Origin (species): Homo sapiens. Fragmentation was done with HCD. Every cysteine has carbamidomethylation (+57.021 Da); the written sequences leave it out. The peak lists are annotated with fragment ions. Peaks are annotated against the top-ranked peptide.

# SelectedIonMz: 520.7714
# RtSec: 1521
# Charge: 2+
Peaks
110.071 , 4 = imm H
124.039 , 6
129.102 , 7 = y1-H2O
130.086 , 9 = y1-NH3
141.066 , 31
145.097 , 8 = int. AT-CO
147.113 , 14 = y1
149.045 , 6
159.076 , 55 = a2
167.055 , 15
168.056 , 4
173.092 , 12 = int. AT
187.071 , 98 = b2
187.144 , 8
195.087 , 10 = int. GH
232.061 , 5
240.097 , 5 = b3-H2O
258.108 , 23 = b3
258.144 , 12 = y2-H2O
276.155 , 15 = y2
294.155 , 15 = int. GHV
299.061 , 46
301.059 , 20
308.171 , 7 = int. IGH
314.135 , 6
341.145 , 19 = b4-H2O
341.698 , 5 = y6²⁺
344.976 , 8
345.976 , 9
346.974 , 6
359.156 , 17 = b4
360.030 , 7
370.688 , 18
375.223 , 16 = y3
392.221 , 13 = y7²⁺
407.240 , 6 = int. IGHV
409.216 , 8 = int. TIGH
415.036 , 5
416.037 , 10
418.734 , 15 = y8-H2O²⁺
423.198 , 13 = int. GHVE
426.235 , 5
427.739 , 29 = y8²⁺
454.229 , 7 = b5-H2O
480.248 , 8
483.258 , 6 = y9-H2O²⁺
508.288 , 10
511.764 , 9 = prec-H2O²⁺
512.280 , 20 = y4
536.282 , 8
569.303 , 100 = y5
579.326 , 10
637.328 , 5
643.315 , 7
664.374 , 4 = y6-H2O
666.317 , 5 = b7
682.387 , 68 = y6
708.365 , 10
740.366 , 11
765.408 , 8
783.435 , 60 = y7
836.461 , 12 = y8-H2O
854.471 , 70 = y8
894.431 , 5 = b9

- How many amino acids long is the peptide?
  It has 10 residues.

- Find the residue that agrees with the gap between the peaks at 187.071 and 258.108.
  The spacing comes out at 71.037. That corresponds to alanine (A), residue mass 71.037.

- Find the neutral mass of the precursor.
  With 1.00728 as the proton mass, (m/z − 1.00728) × 2 = 1039.528 Da.

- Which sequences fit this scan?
  GEATIGHVEK (99%)